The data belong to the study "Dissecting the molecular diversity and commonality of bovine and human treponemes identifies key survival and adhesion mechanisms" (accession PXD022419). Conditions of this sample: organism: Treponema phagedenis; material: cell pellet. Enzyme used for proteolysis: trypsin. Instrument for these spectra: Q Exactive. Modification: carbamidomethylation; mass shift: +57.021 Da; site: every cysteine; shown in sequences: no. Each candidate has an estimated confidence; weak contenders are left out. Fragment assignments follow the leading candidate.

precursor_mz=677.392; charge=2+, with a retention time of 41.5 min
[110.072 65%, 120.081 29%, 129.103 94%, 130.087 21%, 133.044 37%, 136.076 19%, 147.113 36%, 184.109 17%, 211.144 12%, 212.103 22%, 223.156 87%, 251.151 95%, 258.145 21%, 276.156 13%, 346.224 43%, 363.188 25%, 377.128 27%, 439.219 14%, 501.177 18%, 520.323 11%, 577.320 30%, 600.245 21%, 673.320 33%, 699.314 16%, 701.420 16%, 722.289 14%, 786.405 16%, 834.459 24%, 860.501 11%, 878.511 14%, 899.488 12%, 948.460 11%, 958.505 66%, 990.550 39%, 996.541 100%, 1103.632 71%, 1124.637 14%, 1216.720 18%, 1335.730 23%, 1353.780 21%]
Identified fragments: b2 = 251.15, y1-H2O = 129.10, a2 = 223.16, y11 = 1103.63, imm. H = 110.07, b3-H2O = 346.22, y10 = 990.55, y1 = 147.11, y5 = 577.32, y3 = 363.19, y8 = 834.46, y1-NH3 = 130.09, precursor = 1353.78, y2-H2O = 258.15, y12 = 1216.72, b9 = 878.51, y2 = 276.16, b5 = 520.32, b9-H2O = 860.50
Candidates, best first:
  HLLGVSAVTISEK (99%)
Mods: none; Explained intensity: 58%; Protein: Bacterial extracellular solute-binding protein, family 7 (FUT82_13075, A0A0B7GRG4)
Probably mixed in: QTKPLISFYEK/2 at m/z 677.38, with y3 = 439.22, y5 = 673.32, y6 = 786.41, y7 = 899.49, y8 = 996.54, y9 = 1124.64